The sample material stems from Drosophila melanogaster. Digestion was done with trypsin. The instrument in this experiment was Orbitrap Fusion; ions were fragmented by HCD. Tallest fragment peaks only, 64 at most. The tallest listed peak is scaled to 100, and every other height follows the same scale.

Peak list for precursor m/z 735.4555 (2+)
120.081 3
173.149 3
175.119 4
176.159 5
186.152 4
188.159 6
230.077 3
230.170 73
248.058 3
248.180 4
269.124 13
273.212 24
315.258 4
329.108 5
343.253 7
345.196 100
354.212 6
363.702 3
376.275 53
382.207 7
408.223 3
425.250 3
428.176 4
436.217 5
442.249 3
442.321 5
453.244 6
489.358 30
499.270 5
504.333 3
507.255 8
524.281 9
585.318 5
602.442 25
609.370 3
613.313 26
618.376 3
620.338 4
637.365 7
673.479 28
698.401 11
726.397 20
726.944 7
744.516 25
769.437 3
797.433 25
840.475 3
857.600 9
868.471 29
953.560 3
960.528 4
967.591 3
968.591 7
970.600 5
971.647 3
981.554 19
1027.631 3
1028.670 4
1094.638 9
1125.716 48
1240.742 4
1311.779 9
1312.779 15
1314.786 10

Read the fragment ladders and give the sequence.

Neutral precursor mass: 1468.896 Da, from m/z 735.4555 at charge 2+.

From the C-terminus, the y series, with water plus one proton (19.018) as its origin:
y1 376.275: +357.257 = K(+229.16)
y2 489.358: +113.083 = L/I
y3 602.442: +113.084 = L/I
y4 673.479: +71.037 = A
y5 744.516: +71.037 = A
y6 857.600: +113.084 = L/I
y7 971.647: +114.047 = N
y8 1028.670: +57.023 = G
y9 1125.716: +97.046 = P
MH+ minus the last y ion: 344.19 = D with the terminal +229.16

b ladder, starting at 1.007 for a proton, read from the N-terminus:
b1 345.196: +344.189 = D with the terminal +229.16
b2 442.249: +97.053 = P
b3 499.270: +57.021 = G
b4 613.313: +114.043 = N
b5 726.397: +113.084 = L/I
b6 797.433: +71.036 = A
b7 868.471: +71.038 = A
b8 981.554: +113.083 = L/I
b9 1094.638: +113.084 = L/I
Subtract the last b ion from the whole peptide (MH+, less water): 357.26 = K(+229.16)

The peptide comes out as (tmt)-DPGNLAALLK(tmt), calculated mass 1468.902 Da. The steps do not tell L from I, so the letters chosen there are not shown by the ladders.

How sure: very strong
Fragment matches: 230.170 is intact tag | 269.124 is int. PGN | 345.196 is b1+ | 376.275 is y1+ | 382.207 is int. PGNL | 442.249 is b2+ | 453.244 is int. PGNLA | 489.358 is y2+ | 499.270 is b3+ | 524.281 is int. PGNLAA | 585.318 is a4+ | 602.442 is y3+ | 613.313 is b4+ | 673.479 is y4+ | 698.401 is a5+ | 726.397 is b5+ | 726.944 is precursor-NH3++ | 744.516 is y5+ | 769.437 is a6+ | 797.433 is b6+ | 840.475 is a7+ | 857.600 is y6+ | 868.471 is b7+ | 953.560 is a8+ | 971.647 is y7+ | 981.554 is b8+ | 1028.670 is y8+ | 1094.638 is b9+ | 1125.716 is y9+